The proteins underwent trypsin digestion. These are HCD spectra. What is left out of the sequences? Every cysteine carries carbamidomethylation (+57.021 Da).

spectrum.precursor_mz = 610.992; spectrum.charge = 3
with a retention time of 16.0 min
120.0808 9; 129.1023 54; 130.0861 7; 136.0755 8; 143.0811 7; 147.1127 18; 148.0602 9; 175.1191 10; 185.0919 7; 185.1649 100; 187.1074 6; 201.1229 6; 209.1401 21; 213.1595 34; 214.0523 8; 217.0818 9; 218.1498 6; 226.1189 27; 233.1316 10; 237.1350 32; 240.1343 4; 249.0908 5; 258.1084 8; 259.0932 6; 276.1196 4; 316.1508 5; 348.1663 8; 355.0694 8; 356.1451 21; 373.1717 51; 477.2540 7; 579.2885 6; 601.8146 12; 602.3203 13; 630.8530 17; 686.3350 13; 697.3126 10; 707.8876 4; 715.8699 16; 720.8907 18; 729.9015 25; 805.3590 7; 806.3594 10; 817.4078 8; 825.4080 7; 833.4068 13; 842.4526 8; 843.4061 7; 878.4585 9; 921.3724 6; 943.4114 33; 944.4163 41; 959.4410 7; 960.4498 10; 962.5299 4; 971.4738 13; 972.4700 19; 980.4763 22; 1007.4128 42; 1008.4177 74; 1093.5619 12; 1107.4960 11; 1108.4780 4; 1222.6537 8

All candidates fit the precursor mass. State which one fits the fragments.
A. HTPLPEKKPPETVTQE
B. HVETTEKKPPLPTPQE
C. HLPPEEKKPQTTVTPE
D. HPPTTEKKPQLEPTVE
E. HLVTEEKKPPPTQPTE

B, peptide HVETTEKKPPLPTPQE.

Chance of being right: 99%
Fragment ions:
* 148.0602 = y1+
* 209.1401 = a2+
* 237.1350 = b2+
* 258.1084 = y2-H2O+
* 259.0932 = y2-NH3+
* 276.1196 = y2+
* 348.1663 = b3-H2O+
* 356.1451 = y3-NH3+
* 373.1717 = y3+
* 477.2540 = b8++
* 630.8530 = b11++
* 697.3126 = b6+
* 720.8907 = b13-H2O++
* 729.9015 = b13++
* 825.4080 = b7+
* 842.4526 = b15++
* 878.4585 = y8+